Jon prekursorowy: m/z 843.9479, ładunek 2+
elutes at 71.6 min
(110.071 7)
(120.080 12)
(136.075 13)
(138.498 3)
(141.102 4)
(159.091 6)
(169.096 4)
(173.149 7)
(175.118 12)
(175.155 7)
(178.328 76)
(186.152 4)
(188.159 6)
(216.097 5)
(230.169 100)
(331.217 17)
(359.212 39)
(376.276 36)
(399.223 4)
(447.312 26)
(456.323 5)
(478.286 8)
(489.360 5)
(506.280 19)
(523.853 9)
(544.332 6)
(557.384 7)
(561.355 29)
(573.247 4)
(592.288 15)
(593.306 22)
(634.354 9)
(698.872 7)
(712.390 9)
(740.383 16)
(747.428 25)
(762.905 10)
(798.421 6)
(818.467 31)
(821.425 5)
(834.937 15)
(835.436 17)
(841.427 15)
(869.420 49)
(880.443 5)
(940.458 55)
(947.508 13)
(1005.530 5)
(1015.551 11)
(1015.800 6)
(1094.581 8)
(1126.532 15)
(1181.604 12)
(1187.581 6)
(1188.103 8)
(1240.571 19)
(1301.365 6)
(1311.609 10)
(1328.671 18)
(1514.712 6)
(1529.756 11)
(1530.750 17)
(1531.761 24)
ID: [TMT6plex]-EFSFEAWNAK[TMT6plex] - 0.99
Mods: a TMT 6/10/11-plex tag on the N-terminus and a TMT 6/10/11-plex tag on K10
Elemental formula: C74[13C]8H117N15[15N]2O21
Calculated monoisotopic mass: 1685.8819 Da
Error: -0.4 ppm
Share of listed intensity explained: 65%
Bond coverage: 9 of 9
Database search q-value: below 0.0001
Organism: Homo sapiens
Labelled peaks: y1 376.276, y2 447.312, y3 561.355, y4 747.428, y5 818.467, y6 947.508, y7 1094.581, y8 1181.604, y9 1328.671, b1 359.212, b2 506.280, b3 593.306, b4 740.383, b5 869.420, b6 940.458, b7 1126.532, b8 1240.571, b9 1311.609, y3-NH3 544.332, a1 331.217, a2 478.286, a5 841.427, prec-H2O 2+ 834.937, prec-NH3 2+ 835.436, imm(F) 120.080, imm(W) 159.091, cleaved tag 230.169

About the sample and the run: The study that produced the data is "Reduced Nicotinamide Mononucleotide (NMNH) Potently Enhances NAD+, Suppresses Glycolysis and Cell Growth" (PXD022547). The analysed material came from Homo sapiens. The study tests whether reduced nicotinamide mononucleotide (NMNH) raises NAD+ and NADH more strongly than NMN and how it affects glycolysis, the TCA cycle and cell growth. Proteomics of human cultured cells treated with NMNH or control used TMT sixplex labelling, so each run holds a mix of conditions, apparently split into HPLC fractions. The proteins had been digested by trypsin. Instrument: Orbitrap Fusion Lumos; fragmentation: HCD.